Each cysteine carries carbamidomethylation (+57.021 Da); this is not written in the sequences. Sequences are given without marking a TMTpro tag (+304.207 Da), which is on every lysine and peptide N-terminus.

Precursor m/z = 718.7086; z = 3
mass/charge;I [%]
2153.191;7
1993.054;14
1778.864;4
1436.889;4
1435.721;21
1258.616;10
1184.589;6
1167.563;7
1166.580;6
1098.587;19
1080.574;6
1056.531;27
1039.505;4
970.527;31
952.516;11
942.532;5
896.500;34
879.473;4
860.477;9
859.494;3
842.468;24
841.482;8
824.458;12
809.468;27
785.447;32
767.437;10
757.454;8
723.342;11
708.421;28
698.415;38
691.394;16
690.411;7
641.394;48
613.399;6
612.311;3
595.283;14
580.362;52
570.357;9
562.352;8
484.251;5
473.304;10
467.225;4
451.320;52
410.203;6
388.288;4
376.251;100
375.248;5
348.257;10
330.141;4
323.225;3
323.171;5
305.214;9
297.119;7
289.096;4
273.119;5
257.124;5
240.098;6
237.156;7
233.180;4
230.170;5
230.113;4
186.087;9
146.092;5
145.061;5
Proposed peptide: APPAGSGQQCSTQEK
Confidence in the match: confident, 99%
Theoretical neutral mass: 2153.1032 Da | Precursor mass error: +0.4 ppm | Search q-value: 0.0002 | Order not fixed by the main ion series: none
Interpreted peaks:
| m/z | ion |
|---|---|
| 145.061 | internal-GS |
| 186.087 | internal-GQ |
| 230.113 | internal-TQ |
| 257.124 | internal-QQ |
| 273.119 | internal-SGQ |
| 289.096 | internal-QC |
| 305.214 | cleaved tag |
| 323.171 | internal-PPAG |
| 330.141 | internal-GSGQ |
| 348.257 | a1 |
| 376.251 | b1 |
| 410.203 | internal-PPAGS |
| 451.320 | y1 |
| 467.225 | internal-PPAGSG |
| 473.304 | b2 |
| 562.352 | y2-H2O |
| 570.357 | b3 |
| 580.362 | y2 |
| 613.399 | a4 |
| 641.394 | b4 |
| 690.411 | y3-H2O |
| 691.394 | y3-NH3 |
| 698.415 | b5 |
| 708.421 | y3 |
| 757.454 | a6 |
| 767.437 | b6-H2O |
| 785.447 | b6 |
| 809.468 | y4 |
| 824.458 | b7-H2O |
| 842.468 | b7 |
| 879.473 | y5-NH3 |
| 896.500 | y5 |
| 942.532 | a8 |
| 952.516 | b8-H2O |
| 970.527 | b8 |
| 1039.505 | y6-NH3 |
| 1056.531 | y6 |
| 1080.574 | b9-H2O |
| 1098.587 | b9 |
| 1166.580 | y7-H2O |
| 1167.563 | y7-NH3 |
| 1184.589 | y7 |
| 1258.616 | b10 |
| 1778.864 | y14 |

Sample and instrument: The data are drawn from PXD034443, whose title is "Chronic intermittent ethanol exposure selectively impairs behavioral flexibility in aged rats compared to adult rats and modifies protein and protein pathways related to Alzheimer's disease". In terms of species, the sample is from Rattus norvegicus. Experimental condition: material: hippocampus; time: aged (70 weeks old at start); tmt mix: ethanol gavage and water gavage rats; fraction: 22. The protease here was trypsin. Acquired on Q Exactive HF.